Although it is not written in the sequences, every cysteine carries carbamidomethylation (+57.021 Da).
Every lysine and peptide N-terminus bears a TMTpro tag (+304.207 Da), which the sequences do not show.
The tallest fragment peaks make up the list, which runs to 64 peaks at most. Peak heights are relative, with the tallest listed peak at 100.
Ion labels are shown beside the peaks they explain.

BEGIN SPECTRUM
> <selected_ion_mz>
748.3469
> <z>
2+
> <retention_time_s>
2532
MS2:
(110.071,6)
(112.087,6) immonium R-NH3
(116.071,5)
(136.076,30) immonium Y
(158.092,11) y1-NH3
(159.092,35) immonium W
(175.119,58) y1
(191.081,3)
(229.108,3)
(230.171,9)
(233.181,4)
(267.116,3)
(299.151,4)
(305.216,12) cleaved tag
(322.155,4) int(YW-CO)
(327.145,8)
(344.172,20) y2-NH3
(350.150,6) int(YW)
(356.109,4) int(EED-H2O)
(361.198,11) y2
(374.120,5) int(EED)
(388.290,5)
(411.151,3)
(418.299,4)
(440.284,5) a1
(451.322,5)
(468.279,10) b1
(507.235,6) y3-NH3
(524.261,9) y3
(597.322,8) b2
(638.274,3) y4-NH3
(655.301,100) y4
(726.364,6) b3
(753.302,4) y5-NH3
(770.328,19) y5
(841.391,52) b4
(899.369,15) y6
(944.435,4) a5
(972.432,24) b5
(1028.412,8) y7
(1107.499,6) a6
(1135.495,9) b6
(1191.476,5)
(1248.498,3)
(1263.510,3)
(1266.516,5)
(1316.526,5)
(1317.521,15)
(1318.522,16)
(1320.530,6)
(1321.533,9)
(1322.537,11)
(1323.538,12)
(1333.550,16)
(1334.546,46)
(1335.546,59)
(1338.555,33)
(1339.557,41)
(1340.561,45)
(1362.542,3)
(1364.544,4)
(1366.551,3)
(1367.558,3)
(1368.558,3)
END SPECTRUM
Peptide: YEEDMYWR
Chance of being right: 99%
Other candidates: none close
PTMs: only the fixed ones | Formula: C62[13C]7H95N13[15N]2O20S | Calculated monoisotopic mass: 1494.6774 Da | Mass error: +1.2 ppm | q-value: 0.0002 | Source protein: Zinc finger RNA-binding protein (ZFR, Q96KR1) | Protein positions: 662-669 | Protein's organism: Homo sapiens | Neutral mass: 1494.679 Da

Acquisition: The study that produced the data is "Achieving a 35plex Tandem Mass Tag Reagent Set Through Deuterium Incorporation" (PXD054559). Origin (species): Homo sapiens. Enzyme used for proteolysis: trypsin. Dissociation method: HCD.